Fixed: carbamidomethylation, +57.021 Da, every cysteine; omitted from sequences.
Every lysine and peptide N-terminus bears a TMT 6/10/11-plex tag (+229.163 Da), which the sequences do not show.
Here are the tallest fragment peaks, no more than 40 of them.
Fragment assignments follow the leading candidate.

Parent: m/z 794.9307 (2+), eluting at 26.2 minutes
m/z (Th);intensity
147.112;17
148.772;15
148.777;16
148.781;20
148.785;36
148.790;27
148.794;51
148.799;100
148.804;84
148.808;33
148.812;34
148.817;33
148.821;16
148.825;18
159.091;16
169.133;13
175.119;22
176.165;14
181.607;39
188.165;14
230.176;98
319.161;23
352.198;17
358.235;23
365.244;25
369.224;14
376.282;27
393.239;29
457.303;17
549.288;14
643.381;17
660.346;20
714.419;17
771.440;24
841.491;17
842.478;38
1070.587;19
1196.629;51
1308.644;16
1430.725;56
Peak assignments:
- 175.119: y1 +R
- 369.224: y3 +PP
- 841.491: y7
- 1196.629: y10 +PEE
- 352.198: y3-NH3
Potential peptides: {"YPEEPVYLPPR": "moderate"}

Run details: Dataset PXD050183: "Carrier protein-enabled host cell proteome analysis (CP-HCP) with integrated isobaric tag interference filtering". The sample was taken from Escherichia coli. Recorded for this sample: strain: DH5-alpha; material: cell lysate digest; medium: LB broth. Cleaved with trypsin. How were the spectra acquired? On Orbitrap Fusion, using HCD.